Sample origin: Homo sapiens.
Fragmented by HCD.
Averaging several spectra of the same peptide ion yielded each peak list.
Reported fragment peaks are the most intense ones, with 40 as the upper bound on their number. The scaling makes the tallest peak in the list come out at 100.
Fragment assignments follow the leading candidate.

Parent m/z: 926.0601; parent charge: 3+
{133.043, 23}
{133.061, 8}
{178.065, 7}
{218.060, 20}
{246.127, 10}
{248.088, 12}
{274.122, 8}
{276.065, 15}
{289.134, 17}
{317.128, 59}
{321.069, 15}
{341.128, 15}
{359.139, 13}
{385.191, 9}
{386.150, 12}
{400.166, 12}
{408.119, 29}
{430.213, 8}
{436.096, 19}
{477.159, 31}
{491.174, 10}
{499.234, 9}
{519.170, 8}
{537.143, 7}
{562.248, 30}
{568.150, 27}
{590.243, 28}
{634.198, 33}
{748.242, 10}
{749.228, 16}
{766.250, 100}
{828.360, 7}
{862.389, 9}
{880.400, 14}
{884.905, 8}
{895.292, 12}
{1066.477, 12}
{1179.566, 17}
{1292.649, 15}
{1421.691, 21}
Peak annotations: 133.061 = y1 | 248.088 = y2 | 408.119 = y3 | 568.150 = y4 | 766.250 = y6 | 895.292 = y7 | 218.060 = b2 | 317.128 = b3 | 477.159 = b4 | 590.243 = b5 | 828.360 = b14²⁺ | 884.905 = b15²⁺ | 748.242 = y6-H2O | 749.228 = y6-NH3 | 862.389 = y14-H2O²⁺ | 133.043 = a1 | 289.134 = a3 | 562.248 = a5 | 246.127 = internal C(+57.02)L-CO | 274.122 = internal C(+57.02)L | 276.065 = internal C(+57.02)D | 321.069 = internal C(+57.02)C(+57.02) | 341.128 = internal TC(+57.02)P-H2O | 359.139 = internal TC(+57.02)P | 430.213 = internal GVC(+57.02)L | 436.096 = internal C(+57.02)C(+57.02)D | 519.170 = internal PTC(+57.02)C(+57.02) | 537.143 = internal TC(+57.02)C(+57.02)D | 634.198 = internal PTC(+57.02)C(+57.02)D
Best hit: C(+57.02)GVC(+57.02)LPSTC(+57.02)PHTVWLLEPTC(+57.02)C(+57.02)DN
Reliability: 99%
PTMs: carbamidomethylation on C1, carbamidomethylation on C4, carbamidomethylation on C9, carbamidomethylation on C20 and carbamidomethylation on C21; Formula: C115H178N32O38S5; Theoretical neutral mass: 2775.1583 Da; Matched intensity: 81%; Bond coverage: 12 of 22; Protein match: Keratin-associated protein 3-3 (KRTAP3-3, Q9BYR6); Residues the ladder does not order: C1-G2, P6-W14, P18-T19